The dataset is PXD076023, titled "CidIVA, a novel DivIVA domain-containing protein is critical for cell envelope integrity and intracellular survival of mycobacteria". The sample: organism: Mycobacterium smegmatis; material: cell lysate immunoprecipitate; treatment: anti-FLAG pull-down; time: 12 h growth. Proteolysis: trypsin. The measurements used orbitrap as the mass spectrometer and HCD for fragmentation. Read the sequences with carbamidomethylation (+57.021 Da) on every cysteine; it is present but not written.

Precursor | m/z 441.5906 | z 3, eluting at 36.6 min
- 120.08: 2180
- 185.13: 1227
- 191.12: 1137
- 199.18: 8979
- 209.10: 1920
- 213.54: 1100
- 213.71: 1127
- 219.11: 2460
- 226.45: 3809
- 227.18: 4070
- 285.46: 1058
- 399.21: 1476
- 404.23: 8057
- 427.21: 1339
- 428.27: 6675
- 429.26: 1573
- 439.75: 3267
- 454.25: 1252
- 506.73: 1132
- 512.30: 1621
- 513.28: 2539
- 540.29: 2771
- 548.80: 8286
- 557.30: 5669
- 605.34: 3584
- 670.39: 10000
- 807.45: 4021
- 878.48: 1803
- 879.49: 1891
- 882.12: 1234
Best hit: ILAFAHLEPGVR, probability 99%
Mods: none; Calculated mass: 1321.7507 Da; Mass error: -0.5 ppm; Backbone bonds with an ion: 8 of 11; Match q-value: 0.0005; Observed mass: 1321.750 Da; Residues whose order the peaks leave open: P9-R12
Assignments: 670.39 -> y6+, 199.18 -> a2+, 548.80 -> y10++, 404.23 -> y7++, 428.27 -> y4+, 557.30 -> y5+, 227.18 -> b2+, 807.45 -> y7+, 605.34 -> y11++, 439.75 -> y8++, 540.29 -> y10-NH3++, 513.28 -> y9++, 219.11 -> int(AF), 120.08 -> F immonium, 209.10 -> int(AH), 879.49 -> y8+ iso1, 878.48 -> y8+, 427.21 -> int(AFAH), 185.13 -> int(LA), 191.12 -> int(AF-CO)